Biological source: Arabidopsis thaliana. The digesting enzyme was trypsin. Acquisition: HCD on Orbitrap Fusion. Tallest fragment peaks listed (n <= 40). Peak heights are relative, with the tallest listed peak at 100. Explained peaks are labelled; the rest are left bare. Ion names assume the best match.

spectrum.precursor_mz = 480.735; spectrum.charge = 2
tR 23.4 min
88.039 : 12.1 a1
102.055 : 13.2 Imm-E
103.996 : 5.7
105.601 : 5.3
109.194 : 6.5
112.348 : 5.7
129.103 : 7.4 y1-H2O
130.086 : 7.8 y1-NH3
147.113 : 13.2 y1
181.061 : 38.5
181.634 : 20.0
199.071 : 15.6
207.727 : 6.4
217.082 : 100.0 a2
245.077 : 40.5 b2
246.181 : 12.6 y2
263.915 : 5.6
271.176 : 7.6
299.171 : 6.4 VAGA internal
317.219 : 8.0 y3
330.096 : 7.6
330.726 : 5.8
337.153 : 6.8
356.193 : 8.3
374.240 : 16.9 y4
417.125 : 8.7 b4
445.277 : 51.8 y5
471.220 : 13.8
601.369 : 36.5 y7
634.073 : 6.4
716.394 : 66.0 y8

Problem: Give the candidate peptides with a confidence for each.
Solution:
  DEDGVAGAVK (0.99)